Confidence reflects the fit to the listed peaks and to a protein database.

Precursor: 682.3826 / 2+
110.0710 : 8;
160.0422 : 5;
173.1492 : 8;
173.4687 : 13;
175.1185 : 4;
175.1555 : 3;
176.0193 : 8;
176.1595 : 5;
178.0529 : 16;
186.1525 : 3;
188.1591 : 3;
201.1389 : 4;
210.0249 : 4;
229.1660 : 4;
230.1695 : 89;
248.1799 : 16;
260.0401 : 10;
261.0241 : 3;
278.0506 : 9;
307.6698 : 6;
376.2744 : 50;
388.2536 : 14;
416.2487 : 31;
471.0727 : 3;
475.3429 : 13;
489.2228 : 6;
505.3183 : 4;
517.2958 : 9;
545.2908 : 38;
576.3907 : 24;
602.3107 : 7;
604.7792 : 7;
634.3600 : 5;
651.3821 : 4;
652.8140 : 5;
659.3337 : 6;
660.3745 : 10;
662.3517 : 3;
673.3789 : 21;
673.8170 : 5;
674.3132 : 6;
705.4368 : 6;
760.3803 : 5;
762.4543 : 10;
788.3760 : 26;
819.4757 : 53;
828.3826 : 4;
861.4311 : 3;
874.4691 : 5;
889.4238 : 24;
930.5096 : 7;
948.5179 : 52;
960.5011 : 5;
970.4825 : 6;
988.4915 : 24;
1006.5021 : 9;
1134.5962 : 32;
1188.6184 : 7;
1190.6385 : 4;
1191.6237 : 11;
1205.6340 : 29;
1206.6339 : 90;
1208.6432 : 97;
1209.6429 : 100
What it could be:
1) (+229.16)-WEGGETVK(+229.16) [99%]
Precursor error: -3.1 ppm; Matched intensity: 48%; Cleavages seen: 7 of 7; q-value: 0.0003; Taxon: Chaetomium thermophilum; Neutral mass: 1362.751 Da
Identified fragments:
- whole tag, 230.1695
- y6, 819.4757
- y7, 948.5179
- y1, 376.2744
- b2, 545.2908
- b1, 416.2487
- b5, 788.3760
- b7, 988.4915
- b6, 889.4238
- y3, 576.3907
- precursor-H2O^2+, 673.3789
- a1, 388.2536
- y2, 475.3429
- y5, 762.4543
- a2, 517.2958
- b3, 602.3107
- y7-H2O, 930.5096
- b4, 659.3337
- y4, 705.4368
- b7-H2O, 970.4825
- a5, 760.3803
- a7, 960.5011
- a6, 861.4311

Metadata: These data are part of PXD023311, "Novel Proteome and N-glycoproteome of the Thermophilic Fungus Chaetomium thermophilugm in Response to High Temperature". The sample under study is from Thermochaetoides thermophila. The sample: strain: CGMCC 3.17990; material: mycelium; medium: CCM medium; time: 3 days growth; temperature: 30, 50 and 55 °C mixed in one TMT set; fraction: 12. The digesting enzyme was trypsin. The instrument in this experiment was Q Exactive Plus; ions were fragmented by HCD.